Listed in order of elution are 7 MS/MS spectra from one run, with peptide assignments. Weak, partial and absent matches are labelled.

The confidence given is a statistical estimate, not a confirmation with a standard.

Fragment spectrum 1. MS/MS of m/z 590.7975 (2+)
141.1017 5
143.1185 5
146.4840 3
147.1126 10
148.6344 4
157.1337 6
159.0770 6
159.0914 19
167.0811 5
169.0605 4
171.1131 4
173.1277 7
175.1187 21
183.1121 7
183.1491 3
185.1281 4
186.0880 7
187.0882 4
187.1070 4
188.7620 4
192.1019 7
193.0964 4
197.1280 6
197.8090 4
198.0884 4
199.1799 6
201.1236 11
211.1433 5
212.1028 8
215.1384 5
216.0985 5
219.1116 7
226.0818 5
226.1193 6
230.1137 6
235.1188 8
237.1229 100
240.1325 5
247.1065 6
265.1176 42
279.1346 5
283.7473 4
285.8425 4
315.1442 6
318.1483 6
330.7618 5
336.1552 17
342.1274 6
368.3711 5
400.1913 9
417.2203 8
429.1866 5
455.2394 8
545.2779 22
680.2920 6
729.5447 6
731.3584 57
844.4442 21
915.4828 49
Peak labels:
| m/z | ion |
|---|---|
| 175.12 | y1 |
| 417.22 | y3 |
| 545.28 | y4 |
| 731.36 | y5 |
| 844.44 | y6 |
| 915.48 | y7 |
| 265.12 | b2 |
| 336.16 | b3 |
| 400.19 | y3-NH3 |
| 247.11 | b2-H2O |
| 318.15 | b3-H2O |
| 237.12 | a2 |
| 157.13 | internal AL-CO |
| 185.13 | internal AL |
| 315.14 | internal WQ |
| 429.19 | internal WQN |
| 159.09 | Imm-W |
Rank 1: TYALWQNQR selected as M+1
ID confidence: confident
Formula: C53H78N16O15; From protein: Pyranose dehydrogenase 3 (MMYC01_200074, A0A150ASY8); Location: 338-346; Neutral mass: 1179.580 Da (M+1 peak)

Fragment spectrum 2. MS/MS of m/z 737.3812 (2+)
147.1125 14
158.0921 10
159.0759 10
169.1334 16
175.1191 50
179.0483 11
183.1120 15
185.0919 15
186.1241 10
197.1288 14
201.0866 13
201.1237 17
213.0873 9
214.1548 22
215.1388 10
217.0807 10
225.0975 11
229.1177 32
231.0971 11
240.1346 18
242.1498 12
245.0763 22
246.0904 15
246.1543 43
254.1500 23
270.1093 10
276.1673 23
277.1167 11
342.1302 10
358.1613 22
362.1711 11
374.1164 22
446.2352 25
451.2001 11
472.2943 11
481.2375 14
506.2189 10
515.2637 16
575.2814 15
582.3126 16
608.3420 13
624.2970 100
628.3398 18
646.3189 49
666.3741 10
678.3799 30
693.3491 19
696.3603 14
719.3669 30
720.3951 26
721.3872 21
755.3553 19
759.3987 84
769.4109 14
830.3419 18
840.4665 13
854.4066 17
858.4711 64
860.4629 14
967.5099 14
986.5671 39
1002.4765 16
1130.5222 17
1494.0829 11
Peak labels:
| m/z | ion |
|---|---|
| 175.12 | y1 |
| 446.24 | y4 |
| 575.28 | y5 |
| 646.32 | y6 |
| 759.40 | y7 |
| 858.47 | y8 |
| 986.57 | y9 |
| 229.12 | b2 |
| 358.16 | b3 |
| 158.09 | y1-NH3 |
| 840.47 | y8-H2O |
| 696.36 | b6-H2O |
| 201.12 | a2 |
Rank 1: IDEEKVLAEAAER selected as M+1
ID confidence: confident
Formula: C62H105N17O24; From protein: Eukaryotic translation initiation factor 5B (MMYC01_200974, A0A175WF28); Location: 332-344; Neutral mass: 1472.748 Da (M+1 peak)

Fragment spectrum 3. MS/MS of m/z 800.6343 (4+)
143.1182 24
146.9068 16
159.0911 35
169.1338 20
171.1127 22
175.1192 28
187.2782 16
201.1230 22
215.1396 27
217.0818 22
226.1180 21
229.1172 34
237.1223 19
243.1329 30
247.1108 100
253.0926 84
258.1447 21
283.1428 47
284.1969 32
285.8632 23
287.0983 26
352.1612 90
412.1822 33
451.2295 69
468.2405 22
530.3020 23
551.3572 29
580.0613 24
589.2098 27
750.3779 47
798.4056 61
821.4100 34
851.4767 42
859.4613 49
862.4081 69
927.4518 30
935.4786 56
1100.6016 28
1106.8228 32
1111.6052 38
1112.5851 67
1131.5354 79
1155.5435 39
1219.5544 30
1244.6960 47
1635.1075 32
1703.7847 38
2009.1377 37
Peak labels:
| m/z | ion |
|---|---|
| 551.36 | y4 |
| 935.48 | y8 |
| 468.24 | y8²⁺ |
| 1244.70 | y11 |
| 253.09 | b2 |
| 352.16 | b3 |
| 451.23 | b4 |
| 226.12 | b4²⁺ |
| 750.38 | b7 |
| 821.41 | b8 |
| 159.09 | Imm-W |
Rank 1: DHVVIEGAEEWDDDDKTPVLGPDDKYIK selected as M+1
ID confidence: probable
Formula: C141H212N34O51; From protein: Eukaryotic translation initiation factor 3 subunit C (NIP1, A0A175VTS1); Location: 336-363; Neutral mass: 3198.508 Da (M+1 peak)

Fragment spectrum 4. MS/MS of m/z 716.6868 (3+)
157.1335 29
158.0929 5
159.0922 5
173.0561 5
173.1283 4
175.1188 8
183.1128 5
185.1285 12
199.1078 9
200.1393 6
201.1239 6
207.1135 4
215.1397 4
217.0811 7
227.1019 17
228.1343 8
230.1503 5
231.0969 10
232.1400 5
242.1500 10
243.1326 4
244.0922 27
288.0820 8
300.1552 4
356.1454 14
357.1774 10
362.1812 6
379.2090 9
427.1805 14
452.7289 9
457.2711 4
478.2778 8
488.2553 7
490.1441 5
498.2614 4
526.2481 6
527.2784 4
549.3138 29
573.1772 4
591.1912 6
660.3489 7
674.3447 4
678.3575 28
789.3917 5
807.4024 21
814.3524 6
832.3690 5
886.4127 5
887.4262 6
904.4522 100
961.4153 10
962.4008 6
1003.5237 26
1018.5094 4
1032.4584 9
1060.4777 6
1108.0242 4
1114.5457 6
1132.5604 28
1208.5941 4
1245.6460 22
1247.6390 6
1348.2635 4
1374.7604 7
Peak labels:
| m/z | ion |
|---|---|
| 175.12 | y1 |
| 232.14 | y2 |
| 379.21 | y3 |
| 478.28 | y4 |
| 549.31 | y5 |
| 678.36 | y6 |
| 807.40 | y7 |
| 904.45 | y8 |
| 452.73 | y8²⁺ |
| 1003.52 | y9 |
| 1132.56 | y10 |
| 1245.65 | y11 |
| 185.13 | b2 |
| 300.16 | b3 |
| 357.18 | b4 |
| 158.09 | y1-NH3 |
| 362.18 | y3-NH3 |
| 660.35 | y6-H2O |
| 789.39 | y7-H2O |
| 887.43 | y8-NH3 |
| 1114.55 | y10-H2O |
| 157.13 | a2 |
| 173.06 | internal N[Deamidated]G |
| 199.11 | internal PE-CO |
| 215.14 | internal LE-CO |
| 217.08 | internal DT |
| 227.10 | internal PE |
| 230.15 | internal TK |
| 243.13 | internal LE |
| 244.09 | internal AN[Deamidated]G |
| 288.08 | internal N[Deamidated]GD |
| 356.15 | internal PEE |
| 427.18 | internal PEEA |
| 526.25 | internal PEEAV |
Rank 1: LAN[Deamidated]GDSDTKLEVPEEAVFGR
ID confidence: probable
Formula: C92H146N24O35; From protein: Cytokinin riboside 5'-monophosphate phosphoribohydrolase LOG1 (MMYC01_201434, A0A175W4B7); Location: 105-124; Neutral mass: 2147.039 Da

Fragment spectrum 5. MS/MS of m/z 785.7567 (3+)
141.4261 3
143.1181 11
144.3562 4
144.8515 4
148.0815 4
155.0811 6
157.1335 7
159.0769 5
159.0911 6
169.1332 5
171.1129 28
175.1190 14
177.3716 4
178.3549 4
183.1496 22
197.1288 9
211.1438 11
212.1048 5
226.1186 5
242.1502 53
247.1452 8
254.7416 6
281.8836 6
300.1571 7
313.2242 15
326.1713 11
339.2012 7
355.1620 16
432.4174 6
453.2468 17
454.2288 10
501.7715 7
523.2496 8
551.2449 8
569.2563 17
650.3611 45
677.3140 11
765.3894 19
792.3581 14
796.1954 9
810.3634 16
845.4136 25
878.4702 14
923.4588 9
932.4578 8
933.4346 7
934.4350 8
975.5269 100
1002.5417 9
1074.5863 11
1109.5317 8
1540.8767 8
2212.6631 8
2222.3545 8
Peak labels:
| m/z | ion |
|---|---|
| 175.12 | y1 |
| 650.36 | y5 |
| 765.39 | y6 |
| 878.47 | y7 |
| 975.53 | y8 |
| 1074.59 | y9 |
| 171.11 | b2 |
| 242.15 | b3 |
| 143.12 | a2 |
| 155.08 | internal PG |
| 159.08 | internal AS |
| 169.13 | internal VP-CO |
| 183.15 | internal PL-CO |
| 197.13 | internal VP |
| 211.14 | internal PL |
| 226.12 | internal PGA |
| 300.16 | internal AEV |
| 326.17 | internal PLD |
| 339.20 | internal AAVP |
| 355.16 | internal PGAE |
| 454.23 | internal PGAEV |
| 569.26 | internal PGAEVD |
Rank 1: VAAVPGAEVDASTLVPLDYAQLR
ID confidence: probable
Formula: C105H171N27O34; From protein: Bouquet formation protein 4 (MMYC01_201582, A0A175WDB4); Location: 41-63; Neutral mass: 2354.248 Da; Termini: one end was not made by the enzyme

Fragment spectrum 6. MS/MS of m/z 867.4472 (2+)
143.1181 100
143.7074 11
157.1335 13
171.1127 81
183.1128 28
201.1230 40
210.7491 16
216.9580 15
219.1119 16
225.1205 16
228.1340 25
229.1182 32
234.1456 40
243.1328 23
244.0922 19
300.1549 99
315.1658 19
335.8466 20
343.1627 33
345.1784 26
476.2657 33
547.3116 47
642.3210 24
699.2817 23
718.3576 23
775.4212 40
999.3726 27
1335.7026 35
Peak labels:
| m/z | ion |
|---|---|
| 234.15 | y2 |
| 476.27 | y4 |
| 547.31 | y5 |
| 775.42 | y7 |
| 1335.70 | y13 |
| 171.11 | b2 |
| 300.15 | b3 |
| 345.18 | y3-H2O |
| 143.12 | a2 |
| 201.12 | internal EV-CO |
| 219.11 | internal AF |
| 228.13 | internal AGV |
| 229.12 | internal EV |
| 243.13 | internal LE |
| 244.09 | internal DAG |
| 343.16 | internal DAGV |
Rank 1: GLEVAFDAGVVEALESK
ID confidence: probable
Formula: C77H124N18O27; From protein: tRNA-aminoacylation cofactor ARC1 (MMYC01_207337, A0A175VWC7); Location: 364-380; Neutral mass: 1732.880 Da; Termini: one end was not made by the enzyme

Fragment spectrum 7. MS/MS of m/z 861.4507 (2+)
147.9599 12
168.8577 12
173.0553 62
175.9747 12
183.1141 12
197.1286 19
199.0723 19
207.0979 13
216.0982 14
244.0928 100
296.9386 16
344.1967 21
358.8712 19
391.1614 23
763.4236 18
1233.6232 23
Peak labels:
| m/z | ion |
|---|---|
| 207.10 | y2 |
| 173.06 | b2 |
| 244.09 | b3 |
| 391.16 | b4 |
| 216.10 | a3 |
| 197.13 | internal PV |
| 344.20 | internal PVF |
Rank 1: DGAFVATLLHPVFFTS
ID confidence: likely
Neutral mass: 1720.887 Da

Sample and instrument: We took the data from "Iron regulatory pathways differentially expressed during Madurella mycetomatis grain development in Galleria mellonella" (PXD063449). Organism of origin: Madurella mycetomatis. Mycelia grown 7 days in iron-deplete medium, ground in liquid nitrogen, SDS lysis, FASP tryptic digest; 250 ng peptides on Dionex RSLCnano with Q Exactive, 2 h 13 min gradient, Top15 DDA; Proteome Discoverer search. The sample: strain: MM55; material: mycelia; treatment: iron limitation; time: 7 days; medium: iron-deplete yeast nitrogen base with glucose and glutamine, pH 6.5; extract: SDS lysate, FASP tryptic digest. Enzymatic digestion was performed using trypsin. Spectra from Q Exactive, fragmentation method HCD.